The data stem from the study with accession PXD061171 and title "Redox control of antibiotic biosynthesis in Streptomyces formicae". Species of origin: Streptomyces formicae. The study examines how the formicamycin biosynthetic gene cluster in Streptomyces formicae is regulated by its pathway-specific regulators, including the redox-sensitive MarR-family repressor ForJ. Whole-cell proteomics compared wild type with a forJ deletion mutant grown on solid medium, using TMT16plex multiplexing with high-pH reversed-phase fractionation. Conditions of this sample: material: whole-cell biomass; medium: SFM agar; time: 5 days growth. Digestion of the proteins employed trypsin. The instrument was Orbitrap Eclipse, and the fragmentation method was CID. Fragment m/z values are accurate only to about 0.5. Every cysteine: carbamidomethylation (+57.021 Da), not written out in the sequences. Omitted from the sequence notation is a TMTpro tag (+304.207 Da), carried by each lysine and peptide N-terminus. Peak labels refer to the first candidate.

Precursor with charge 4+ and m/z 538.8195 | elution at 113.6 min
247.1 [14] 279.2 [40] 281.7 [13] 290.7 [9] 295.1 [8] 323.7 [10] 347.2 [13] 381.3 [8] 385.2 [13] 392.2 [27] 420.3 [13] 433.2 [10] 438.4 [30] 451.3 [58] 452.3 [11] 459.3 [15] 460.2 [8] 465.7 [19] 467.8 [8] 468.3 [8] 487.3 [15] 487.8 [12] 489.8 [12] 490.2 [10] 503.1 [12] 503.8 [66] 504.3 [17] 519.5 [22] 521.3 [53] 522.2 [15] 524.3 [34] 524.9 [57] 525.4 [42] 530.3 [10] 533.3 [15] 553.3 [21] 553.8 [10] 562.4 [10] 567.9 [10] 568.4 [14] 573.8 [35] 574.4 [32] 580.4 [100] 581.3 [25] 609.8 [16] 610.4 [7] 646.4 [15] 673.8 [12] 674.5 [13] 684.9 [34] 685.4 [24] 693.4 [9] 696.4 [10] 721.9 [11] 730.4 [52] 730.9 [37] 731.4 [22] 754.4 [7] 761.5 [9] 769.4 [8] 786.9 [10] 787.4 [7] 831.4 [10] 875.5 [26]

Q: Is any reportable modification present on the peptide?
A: None to report.

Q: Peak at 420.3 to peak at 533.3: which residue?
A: Delta = 113.0; match: leucine or isoleucine (L/I) (residue mass 113.1).

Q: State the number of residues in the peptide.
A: A total of 13 residues.

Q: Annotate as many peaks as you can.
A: {"y1 +K": 451.3, "y2 +E": 580.4, "y3 +L": 693.4, "y5++ +QL": 467.8, "y6++ +L": 524.3, "y7++ +V": 573.8, "y9++ +NM": 696.4, "y10++ +D": 754.4, "b1 +D": 420.3, "b2 +I": 533.3, "b3 +L": 646.4, "b4 +D": 761.5, "b4++": 381.3, "b5 +N": 875.5, "b6++ +M": 503.8, "b7++ +V": 553.3, "b8++ +L": 609.8, "b9++ +Q": 673.8, "b10++ +L": 730.4, "b11++ +L": 786.9, "a1": 392.2, "y1 13C": 452.3, "y2 13C": 581.3}

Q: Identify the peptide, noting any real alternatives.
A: DILDNMVLQLLEK
Reliability: firm, 99%